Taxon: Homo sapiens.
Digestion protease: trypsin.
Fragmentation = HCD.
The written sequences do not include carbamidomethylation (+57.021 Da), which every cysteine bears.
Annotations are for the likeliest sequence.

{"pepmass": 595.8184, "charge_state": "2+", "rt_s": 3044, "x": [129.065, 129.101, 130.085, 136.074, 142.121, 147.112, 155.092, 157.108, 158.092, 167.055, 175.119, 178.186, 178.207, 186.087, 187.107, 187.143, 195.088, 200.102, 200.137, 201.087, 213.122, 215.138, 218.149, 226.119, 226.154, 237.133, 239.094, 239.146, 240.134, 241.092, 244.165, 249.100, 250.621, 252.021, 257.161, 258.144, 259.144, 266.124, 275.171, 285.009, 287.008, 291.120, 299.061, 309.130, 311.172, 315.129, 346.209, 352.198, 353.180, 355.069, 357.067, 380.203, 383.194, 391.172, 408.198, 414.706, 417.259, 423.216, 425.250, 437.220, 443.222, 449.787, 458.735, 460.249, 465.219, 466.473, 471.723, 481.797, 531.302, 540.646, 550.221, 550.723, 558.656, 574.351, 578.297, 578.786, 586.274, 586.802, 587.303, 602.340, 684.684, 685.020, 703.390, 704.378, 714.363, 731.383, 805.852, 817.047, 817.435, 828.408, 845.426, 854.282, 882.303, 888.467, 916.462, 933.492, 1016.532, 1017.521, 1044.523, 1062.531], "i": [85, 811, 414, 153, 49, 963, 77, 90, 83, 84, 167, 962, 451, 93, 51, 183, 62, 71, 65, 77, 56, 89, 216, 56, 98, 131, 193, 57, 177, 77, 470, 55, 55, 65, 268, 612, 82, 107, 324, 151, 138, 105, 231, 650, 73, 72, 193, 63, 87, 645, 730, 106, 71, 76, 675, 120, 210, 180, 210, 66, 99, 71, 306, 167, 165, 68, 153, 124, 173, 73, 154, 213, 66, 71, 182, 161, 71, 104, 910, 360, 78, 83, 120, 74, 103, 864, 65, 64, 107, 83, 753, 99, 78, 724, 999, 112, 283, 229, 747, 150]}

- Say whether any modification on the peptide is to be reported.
  No, none to report.

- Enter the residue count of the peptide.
  Number of residues: 10.

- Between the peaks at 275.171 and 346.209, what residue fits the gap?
  The step is 71.038; alanine (A) has residue mass 71.037 and matches it.

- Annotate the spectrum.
  147.112,y1 +K
275.171,y2 +Q
346.209,y3 +A
460.249,y4 +N
417.259,b3 +RFL
531.302,b4 +N
602.340,b5 +A
731.383,b6 +E
845.426,b7 +N
423.216,b7^2+
916.462,b8 +A
458.735,b8^2+
1044.523,b9 +Q
129.101,y1-H2O
130.085,y1-NH3
257.161,y2-H2O
258.144,y2-NH3
443.222,y4-NH3
714.363,b6-NH3
828.408,b7-NH3
414.706,b7-NH3^2+
703.390,a6
817.435,a7
888.467,a8
1016.532,a9
587.303,precursor-NH3^2+
315.129,internal NAE

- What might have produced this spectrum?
  1. RFLNAENAQK - 0.99

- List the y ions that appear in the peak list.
  y1, y2, y3 and y4.

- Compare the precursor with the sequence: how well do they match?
  Against the calculated m/z of 595.8175, the error is +1.6 ppm.

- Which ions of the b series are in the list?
  b3, b4, b5, b6, b7, b8 and b9.